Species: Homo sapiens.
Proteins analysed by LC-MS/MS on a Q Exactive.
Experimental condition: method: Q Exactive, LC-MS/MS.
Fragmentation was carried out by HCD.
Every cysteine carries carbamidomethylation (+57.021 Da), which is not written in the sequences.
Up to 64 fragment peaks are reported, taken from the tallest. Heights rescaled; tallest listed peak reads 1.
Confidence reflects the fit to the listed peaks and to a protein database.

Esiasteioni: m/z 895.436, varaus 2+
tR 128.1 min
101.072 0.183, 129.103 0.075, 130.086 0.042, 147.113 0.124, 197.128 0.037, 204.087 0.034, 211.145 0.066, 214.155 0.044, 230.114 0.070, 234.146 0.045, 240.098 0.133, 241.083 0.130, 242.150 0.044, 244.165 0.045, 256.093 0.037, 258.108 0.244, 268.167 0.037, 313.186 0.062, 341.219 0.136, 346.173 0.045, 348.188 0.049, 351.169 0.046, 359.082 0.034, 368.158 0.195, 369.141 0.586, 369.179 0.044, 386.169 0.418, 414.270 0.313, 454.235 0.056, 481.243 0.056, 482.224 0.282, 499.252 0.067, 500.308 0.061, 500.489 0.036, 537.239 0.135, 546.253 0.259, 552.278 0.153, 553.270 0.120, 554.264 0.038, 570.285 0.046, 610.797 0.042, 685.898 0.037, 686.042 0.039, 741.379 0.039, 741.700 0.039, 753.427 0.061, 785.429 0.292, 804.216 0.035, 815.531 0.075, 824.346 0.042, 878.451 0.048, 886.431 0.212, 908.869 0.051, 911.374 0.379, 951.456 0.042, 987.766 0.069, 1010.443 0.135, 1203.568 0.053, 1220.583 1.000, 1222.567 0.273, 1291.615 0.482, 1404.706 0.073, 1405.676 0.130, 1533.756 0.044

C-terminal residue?
Lysine [K].

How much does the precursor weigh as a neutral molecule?
The expression (m/z − 1.00728) × 2 evaluates to 1788.857 Da.

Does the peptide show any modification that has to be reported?
No reportable modification.

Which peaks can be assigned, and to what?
[(101.072, "a1"), (129.103, "y1-H2O"), (130.086, "y1-NH3"), (147.113, "y1"), (211.145, "int(PL)"), (214.155, "int(QI-CO)"), (230.114, "a2"), (234.146, "y2"), (240.098, "b2-H2O"), (241.083, "b2-NH3"), (242.150, "int(QI)"), (258.108, "b2"), (313.186, "int(QIA)"), (348.188, "y3"), (368.158, "b3-H2O"), (369.141, "b3-NH3"), (386.169, "b3"), (481.243, "b4-H2O"), (482.224, "b4-NH3"), (499.252, "b4"), (552.278, "b5-H2O"), (570.285, "b5"), (610.797, "y11(2+)"), (824.346, "y7"), (886.431, "prec-H2O(2+)"), (911.374, "y8"), (1010.443, "y9"), (1203.568, "y11-NH3"), (1220.583, "y11"), (1291.615, "y12"), (1404.706, "y13")]

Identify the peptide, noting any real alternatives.
QEQIAPLVSTMDENSK, 0.99